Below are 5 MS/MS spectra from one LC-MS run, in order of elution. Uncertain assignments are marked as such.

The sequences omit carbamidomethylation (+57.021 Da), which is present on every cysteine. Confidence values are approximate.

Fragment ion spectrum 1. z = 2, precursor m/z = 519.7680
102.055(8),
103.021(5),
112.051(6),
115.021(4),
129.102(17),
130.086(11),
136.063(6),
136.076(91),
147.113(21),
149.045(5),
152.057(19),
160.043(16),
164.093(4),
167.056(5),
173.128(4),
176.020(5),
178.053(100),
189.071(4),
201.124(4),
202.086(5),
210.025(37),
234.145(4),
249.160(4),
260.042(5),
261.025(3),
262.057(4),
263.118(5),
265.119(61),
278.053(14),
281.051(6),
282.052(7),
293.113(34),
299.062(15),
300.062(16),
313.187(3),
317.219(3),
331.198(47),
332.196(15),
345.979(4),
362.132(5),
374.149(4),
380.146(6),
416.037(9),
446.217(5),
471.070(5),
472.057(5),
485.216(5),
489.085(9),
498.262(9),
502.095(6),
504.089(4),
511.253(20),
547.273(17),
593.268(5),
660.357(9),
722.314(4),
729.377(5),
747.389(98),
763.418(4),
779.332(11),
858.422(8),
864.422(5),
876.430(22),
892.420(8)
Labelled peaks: nothing assigned
Sequences that fit: none found
Precursor neutral mass: 1037.521 Da

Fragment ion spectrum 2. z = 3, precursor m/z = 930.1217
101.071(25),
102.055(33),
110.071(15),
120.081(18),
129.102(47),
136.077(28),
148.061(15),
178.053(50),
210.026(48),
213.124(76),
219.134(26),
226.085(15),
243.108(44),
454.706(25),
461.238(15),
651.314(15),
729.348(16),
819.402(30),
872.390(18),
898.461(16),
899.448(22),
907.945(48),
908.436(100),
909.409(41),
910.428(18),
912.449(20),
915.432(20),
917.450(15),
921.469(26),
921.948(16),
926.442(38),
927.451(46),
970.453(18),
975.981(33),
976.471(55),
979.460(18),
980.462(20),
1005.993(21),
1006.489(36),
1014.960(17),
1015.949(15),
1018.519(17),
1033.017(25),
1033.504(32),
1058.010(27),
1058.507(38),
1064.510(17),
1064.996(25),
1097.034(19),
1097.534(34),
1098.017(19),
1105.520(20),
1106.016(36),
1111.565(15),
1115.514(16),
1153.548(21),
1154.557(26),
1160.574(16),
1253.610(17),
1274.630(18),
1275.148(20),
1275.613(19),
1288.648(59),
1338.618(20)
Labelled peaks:
y20^2+ 1058.507
Imm-E 102.055
y2 219.134
b21^2+ 1033.017
Imm-Q 101.071
y17^2+ 915.432
y18^2+ 979.460
y18-H2O^2+ 970.453
Sequences that fit:
1. TN[+0.9840]AITLGSAQAGQEPGPGEKRACCISL with an M+1 precursor	0.55
2. something else	0.45
Precursor neutral mass: 2787.343 Da (M+1 peak)

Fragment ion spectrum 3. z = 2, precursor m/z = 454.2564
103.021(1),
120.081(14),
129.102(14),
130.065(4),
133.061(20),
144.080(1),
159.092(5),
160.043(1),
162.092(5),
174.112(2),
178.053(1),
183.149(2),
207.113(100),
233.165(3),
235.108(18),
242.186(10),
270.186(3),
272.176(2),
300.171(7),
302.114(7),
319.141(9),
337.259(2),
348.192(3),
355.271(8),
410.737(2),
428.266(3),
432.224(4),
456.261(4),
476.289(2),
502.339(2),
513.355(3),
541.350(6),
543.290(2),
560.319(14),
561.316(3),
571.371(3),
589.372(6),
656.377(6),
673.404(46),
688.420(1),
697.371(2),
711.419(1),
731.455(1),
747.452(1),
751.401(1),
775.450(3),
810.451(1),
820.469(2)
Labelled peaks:
a2 207.113
y5 673.404
y1 133.061
b2 235.108
Imm-F 120.081
y4 560.319
int(LK) 242.186
y2 319.141
int(LKI) 355.271
int(IW) 300.171
y2-NH3 302.114
y5-NH3 656.377
int(LKIW) 541.350
b5 589.372
Imm-W 159.092
y3 432.224
b6 775.450
int(KIW) 428.266
b3 348.192
y4-NH3 543.290
int(FLKI) 502.339
b4 476.289
y6^2+ 410.737
y6 820.469
int(IW-CO) 272.176
a6 747.452
Sequences that fit:
1. SFLKIWN	0.99
Precursor neutral mass: 906.498 Da

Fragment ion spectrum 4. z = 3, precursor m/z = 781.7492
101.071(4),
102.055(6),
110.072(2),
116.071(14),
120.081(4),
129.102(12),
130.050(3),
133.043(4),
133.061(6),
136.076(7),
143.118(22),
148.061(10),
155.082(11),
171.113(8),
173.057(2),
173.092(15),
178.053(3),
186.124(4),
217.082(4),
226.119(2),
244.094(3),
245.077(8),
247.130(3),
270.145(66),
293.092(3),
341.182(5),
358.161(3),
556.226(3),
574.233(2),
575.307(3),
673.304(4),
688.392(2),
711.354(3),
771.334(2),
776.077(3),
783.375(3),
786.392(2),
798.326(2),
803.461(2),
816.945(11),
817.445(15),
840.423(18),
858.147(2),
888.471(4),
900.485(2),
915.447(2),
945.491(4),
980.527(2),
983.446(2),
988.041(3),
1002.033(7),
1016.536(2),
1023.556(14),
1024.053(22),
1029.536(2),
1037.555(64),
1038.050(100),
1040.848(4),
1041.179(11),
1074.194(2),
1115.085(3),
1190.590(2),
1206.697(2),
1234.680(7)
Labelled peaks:
b20^2+ isotope 1038.050
y3 270.145
b20^2+ 1037.555
b8 840.423
b16^2+ isotope 817.445
y2 173.092
y1 116.071
y2-H2O 155.082
b16^2+ 816.945
b19^2+ 1002.033
y4 341.182
b18^2+ 945.491
Imm-C(cam) 133.043
p-NH3^3+ 776.077
y7 711.354
int(APG) 226.119
Sequences that fit:
1. DVSRPAVDPAANRLGLPCLAPGP	0.90
Source protein: Neuropeptide W (NPW, Q8N729)
Precursor neutral mass: 2342.226 Da

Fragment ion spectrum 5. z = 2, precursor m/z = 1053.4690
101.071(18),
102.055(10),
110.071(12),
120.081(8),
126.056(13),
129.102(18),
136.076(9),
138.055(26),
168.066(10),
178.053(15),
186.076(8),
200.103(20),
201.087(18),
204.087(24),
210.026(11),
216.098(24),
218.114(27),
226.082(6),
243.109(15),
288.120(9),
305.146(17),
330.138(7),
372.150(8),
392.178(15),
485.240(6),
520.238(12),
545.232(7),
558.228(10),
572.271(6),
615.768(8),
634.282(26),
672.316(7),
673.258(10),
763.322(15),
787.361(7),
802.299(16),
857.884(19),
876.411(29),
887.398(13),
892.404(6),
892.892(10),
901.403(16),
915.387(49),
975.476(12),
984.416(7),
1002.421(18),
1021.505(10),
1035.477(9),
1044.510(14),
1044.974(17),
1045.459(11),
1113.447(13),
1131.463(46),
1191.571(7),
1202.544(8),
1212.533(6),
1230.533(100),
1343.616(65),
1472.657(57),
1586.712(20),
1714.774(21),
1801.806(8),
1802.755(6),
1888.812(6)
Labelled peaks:
b11 1230.533
b12 1343.616
b13 1472.657
b8 915.387
b10 1131.463
y8 876.411
y2 218.114
y6 634.282
int(QS) 216.098
b15 1714.774
b14 1586.712
y2-H2O 200.103
b15^2+ 857.884
Imm-Q 101.071
y2-NH3 201.087
b9 1002.421
y3 305.146
b7 802.299
b16^2+ 901.403
y7 763.322
y4 392.178
int(NQ) 243.109
a8 887.398
b10-H2O 1113.447
Imm-H 110.071
y9 975.476
y5 520.238
b6 673.258
Imm-E 102.055
b16-NH3^2+ 892.892
b5 558.228
y3-NH3 288.120
b11^2+ 615.768
b16 1801.806
a11 1202.544
Imm-F 120.081
int(ENQ) 372.150
b12^2+ 672.316
b9-H2O 984.416
int(LENQ) 485.240
b17 1888.812
b16-H2O^2+ 892.404
b11-H2O 1212.533
Sequences that fit:
1. HSGFEDELSEVLENQSSQA	0.99
Source protein: Chromogranin-A (CHGA, P10645)
Precursor neutral mass: 2104.923 Da

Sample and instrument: Biological source: Homo sapiens. The sample: genotype: wild type. Proteolytic enzyme: trypsin. Mass spectrometer used: Orbitrap Exploris 480.